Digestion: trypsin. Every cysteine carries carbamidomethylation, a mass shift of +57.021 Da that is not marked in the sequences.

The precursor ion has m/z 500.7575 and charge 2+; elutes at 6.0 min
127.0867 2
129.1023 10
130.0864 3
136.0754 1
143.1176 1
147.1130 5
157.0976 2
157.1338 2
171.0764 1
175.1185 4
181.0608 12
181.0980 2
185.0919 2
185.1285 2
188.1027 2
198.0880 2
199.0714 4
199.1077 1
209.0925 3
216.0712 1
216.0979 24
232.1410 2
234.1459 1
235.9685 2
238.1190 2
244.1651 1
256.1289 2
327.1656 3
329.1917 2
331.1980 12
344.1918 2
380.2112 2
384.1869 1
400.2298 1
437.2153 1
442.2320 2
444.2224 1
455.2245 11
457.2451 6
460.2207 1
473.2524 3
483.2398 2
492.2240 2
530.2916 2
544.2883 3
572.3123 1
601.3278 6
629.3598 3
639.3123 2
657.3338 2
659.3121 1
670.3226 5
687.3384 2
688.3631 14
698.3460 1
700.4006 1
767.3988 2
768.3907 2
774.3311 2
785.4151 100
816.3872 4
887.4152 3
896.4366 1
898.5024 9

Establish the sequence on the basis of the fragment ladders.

Precursor neutral mass is 999.500 Da (m/z 500.7575, charge state 2+).

Stepping through the y ions from the C-terminus, beginning from water plus a proton (19.018):
y1 147.1130: +128.0952 = K
y2 234.1459: +87.0329 = S
y3 331.1980: +97.0521 = P
y5 530.2916: +199.0936 = tentatively A + Q, order unknown
y6 601.3278: +71.0362 = A
y7 688.3631: +87.0353 = S
y8 785.4151: +97.0520 = P
Last y ion to MH+: 215.09 = tentatively N + T, or Q + S, order unknown

Stepping through the b ions from the N-terminus, beginning from a proton (1.007):
b2 216.0979: +215.0906 = tentatively N + T, or Q + S, order unknown
b 670.3226: +454.2247 = an unread stretch
MH+ minus water minus the last b ion: 312.17 = an unread stretch

Result: [215.0906]PSA[199.0936]PSK, incomplete where a mass is shown.

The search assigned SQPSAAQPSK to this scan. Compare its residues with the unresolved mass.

SQ weighs 215.091, for the gap of 215.0906.
AQ weighs 199.096, for the gap of 199.0936.
Calculated mass 999.499 Da; observed 999.500 Da.

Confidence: confident, 99%
Matched peaks:
* 785.4151 = y8+
* 216.0979 = b2+
* 688.3631 = y7+
* 331.1980 = y3+
* 455.2245 = int(PSAAQ)
* 129.1023 = y1-H2O+
* 601.3278 = y6+
* 457.2451 = y9++
* 147.1130 = y1+
* 670.3226 = b7+
* 199.0714 = b2-NH3+
* 130.0864 = y1-NH3+
* 327.1656 = int(PSAA)
* 198.0880 = b2-H2O+
* 185.0919 = int(PS)
* 256.1289 = int(PSA)
* 238.1190 = int(PSA-H2O)
* 530.2916 = y5+
* 767.3988 = y8-H2O+
* 442.2320 = y4-NH3+
* 768.3907 = y8-NH3+
* 157.0976 = int(PS-CO)
* 188.1027 = a2+
* 384.1869 = int(QPSA)
* 234.1459 = y2+
* 896.4366 = y9-NH3+